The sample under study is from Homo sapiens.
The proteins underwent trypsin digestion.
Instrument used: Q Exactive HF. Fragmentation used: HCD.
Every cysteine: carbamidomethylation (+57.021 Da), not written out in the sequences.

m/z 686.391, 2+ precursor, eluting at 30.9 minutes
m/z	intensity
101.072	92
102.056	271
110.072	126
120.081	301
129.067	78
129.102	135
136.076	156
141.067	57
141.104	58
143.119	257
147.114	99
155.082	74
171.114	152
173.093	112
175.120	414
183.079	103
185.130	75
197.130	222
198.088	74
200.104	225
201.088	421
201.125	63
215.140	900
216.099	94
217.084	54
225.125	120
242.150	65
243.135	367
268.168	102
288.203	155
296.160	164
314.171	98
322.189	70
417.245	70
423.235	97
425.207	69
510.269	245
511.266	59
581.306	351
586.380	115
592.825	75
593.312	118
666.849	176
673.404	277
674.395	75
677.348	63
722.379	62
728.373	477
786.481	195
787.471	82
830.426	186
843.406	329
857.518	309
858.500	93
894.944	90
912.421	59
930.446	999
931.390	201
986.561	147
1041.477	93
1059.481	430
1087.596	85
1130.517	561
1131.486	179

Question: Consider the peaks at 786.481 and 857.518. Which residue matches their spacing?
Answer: Gap 71.037: alanine (A), residue mass 71.037.

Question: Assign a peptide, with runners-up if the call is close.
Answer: AVNTQ[Deamidated]ALSGAGILR (98%)

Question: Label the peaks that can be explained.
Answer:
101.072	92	?
102.056	271	?
110.072	126	?
120.081	301	?
129.067	78	?
129.102	135	?
136.076	156	?
141.067	57	?
141.104	58	?
143.119	257	a2
147.114	99	?
155.082	74	?
171.114	152	b2
173.093	112	?
175.120	414	y1
183.079	103	?
185.130	75	?
197.130	222	?
198.088	74	?
200.104	225	?
201.088	421	?
201.125	63	?
215.140	900	?
216.099	94	?
217.084	54	?
225.125	120	?
242.150	65	?
243.135	367	?
268.168	102	?
288.203	155	y2
296.160	164	?
314.171	98	?
322.189	70	?
417.245	70	?
423.235	97	?
425.207	69	?
510.269	245	?
511.266	59	?
581.306	351	?
586.380	115	?
592.825	75	y12-NH3 2+
593.312	118	?
666.849	176	?
673.404	277	y7
674.395	75	?
677.348	63	?
722.379	62	?
728.373	477	?
786.481	195	y8
787.471	82	?
830.426	186	?
843.406	329	b9
857.518	309	y9
858.500	93	?
894.944	90	?
912.421	59	?
930.446	999	?
931.390	201	?
986.561	147	y10
1041.477	93	?
1059.481	430	?
1087.596	85	y11
1130.517	561	?
1131.486	179	?

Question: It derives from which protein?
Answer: Sorting nexin-2 (SNX2, O60749), residues 270 to 283.